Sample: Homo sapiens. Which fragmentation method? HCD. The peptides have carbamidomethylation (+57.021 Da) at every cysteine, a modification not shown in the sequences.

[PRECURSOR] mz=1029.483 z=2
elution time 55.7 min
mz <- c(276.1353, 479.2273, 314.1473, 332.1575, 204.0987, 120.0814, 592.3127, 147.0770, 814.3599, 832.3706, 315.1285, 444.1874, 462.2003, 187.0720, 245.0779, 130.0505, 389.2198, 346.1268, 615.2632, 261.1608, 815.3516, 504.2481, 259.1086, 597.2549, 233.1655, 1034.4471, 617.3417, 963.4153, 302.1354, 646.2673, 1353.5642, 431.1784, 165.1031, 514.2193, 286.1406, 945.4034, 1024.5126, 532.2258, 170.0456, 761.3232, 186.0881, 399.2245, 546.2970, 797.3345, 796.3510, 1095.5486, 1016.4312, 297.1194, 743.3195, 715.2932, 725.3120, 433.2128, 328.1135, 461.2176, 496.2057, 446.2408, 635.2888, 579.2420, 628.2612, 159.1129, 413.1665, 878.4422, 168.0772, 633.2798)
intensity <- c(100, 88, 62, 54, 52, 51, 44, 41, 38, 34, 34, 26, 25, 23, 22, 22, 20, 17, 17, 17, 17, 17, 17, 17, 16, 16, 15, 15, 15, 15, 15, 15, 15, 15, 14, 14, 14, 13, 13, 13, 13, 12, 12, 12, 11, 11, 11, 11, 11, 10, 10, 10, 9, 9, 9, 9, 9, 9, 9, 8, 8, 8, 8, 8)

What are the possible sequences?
{"SVDETTQAMAFDGIIFQGQ": "confident"}

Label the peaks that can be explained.
120.08 immonium F, 130.05 y1-NH3, 147.08 y1, 159.11 a2, 186.09 y2-H2O, 187.07 y2-NH3, 204.10 y2, 233.17 int(IF-CO), 245.08 int(DE), 261.16 int(IF), 276.14 int(FQ), 286.14 int(DGI), 302.14 b3, 314.15 y3-H2O, 315.13 y3-NH3, 328.11 int(DET-H2O), 332.16 y3, 346.13 int(DET), 389.22 int(IFQ), 399.22 int(DGII), 413.17 b4-H2O, 431.18 b4, 433.21 int(FDGI), 446.24 int(IFQG), 461.22 y4-H2O, 462.20 y4-NH3, 479.23 y4, 514.22 b5-H2O, 532.23 b5, 592.31 y5, 615.26 b6-H2O, 633.28 b6, 743.32 b7-H2O, 814.36 b8-H2O, 815.35 b8-NH3, 832.37 b8, 945.40 b9-H2O, 963.42 b9, 1016.43 b10-H2O, 1024.51 y9, 1034.45 b10, 1095.55 y10, 1353.56 b13

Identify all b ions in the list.
b3, b4, b5, b6, b8, b9, b10 and b13.

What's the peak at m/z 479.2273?
For m/z 479.2273, the assignment is y4: the last 4 residues (FQGQ), charge 1+.

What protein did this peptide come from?
Splicing factor U2AF 65 kDa subunit (U2AF2, P26368), residues 204 to 222.

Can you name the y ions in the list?
y1, y2, y3, y4, y5, y9 and y10.